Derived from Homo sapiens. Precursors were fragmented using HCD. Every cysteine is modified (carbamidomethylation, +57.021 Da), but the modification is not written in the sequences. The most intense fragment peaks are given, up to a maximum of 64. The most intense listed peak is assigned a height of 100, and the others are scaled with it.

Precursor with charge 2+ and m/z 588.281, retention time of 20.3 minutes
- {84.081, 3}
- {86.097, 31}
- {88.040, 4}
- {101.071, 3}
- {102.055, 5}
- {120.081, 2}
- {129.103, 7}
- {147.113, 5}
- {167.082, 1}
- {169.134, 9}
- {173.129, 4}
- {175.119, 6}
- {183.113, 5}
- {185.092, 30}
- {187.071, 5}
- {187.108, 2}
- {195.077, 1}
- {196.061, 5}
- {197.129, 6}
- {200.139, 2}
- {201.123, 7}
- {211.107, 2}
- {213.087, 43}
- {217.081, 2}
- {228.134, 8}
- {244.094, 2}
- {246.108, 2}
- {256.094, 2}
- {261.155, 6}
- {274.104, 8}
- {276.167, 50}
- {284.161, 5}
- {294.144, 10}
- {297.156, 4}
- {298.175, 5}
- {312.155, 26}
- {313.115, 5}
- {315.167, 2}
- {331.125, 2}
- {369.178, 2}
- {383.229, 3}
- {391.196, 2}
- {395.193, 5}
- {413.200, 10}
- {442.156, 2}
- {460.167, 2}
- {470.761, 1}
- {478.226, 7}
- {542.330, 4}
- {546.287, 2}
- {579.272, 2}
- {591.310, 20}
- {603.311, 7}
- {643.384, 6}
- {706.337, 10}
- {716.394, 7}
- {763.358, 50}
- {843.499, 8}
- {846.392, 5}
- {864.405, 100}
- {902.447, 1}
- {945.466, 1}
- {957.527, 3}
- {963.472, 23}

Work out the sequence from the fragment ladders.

The 2+ precursor at m/z 588.281 corresponds to a neutral mass of 1174.547 Da.

With water plus a proton (19.018) as the starting point, the y ladder from the C-terminus reads:
y1 175.119: +156.101 = R
y2 276.167: +101.048 = T
y3 391.196: +115.029 = D
y4 478.226: +87.030 = S
y5 591.310: +113.084 = L/I
y6 706.337: +115.027 = D
y7 763.358: +57.021 = G
y8 864.405: +101.047 = T
y9 963.472: +99.067 = V
From the last y ion up to MH+: 212.08 = possibly D + P

b series (read from the N-terminus; start 1.007, a proton):
b2 213.087: +212.080 = possibly D + P
b3 312.155: +99.068 = V
b4 413.200: +101.045 = T

The steps fix <212.080>VTGDLSDTR, where a mass stands for residues that they leave open. Each L may be isoleucine.

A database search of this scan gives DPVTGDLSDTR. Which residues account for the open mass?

DP accounts for the 212.080 gap (calc. 212.080).
The whole peptide comes to 1174.547 Da, against 1174.547 measured.

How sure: 0.99
Fragment annotation: 86.097 [immonium L/I]; 88.040 [a1]; 169.134 [internal-PV-CO]; 173.129 [internal-VT-CO]; 175.119 [y1]; 183.113 [internal-VT-H2O]; 185.092 [a2]; 195.077 [b2-H2O]; 197.129 [internal-PV]; 201.123 [internal-VT]; 213.087 [b2]; 217.081 [internal-DT]; 256.094 [internal-TGD-H2O]; 274.104 [internal-TGD]; 276.167 [y2]; 284.161 [a3]; 294.144 [b3-H2O]; 298.175 [internal-PVT]; 312.155 [b3]; 391.196 [y3]; 395.193 [b4-H2O]; 413.200 [b4]; 478.226 [y4]; 579.272 [parent-H2O++]; 591.310 [y5]; 706.337 [y6]; 763.358 [y7]; 846.392 [y8-H2O]; 864.405 [y8]; 945.466 [y9-H2O]; 963.472 [y9]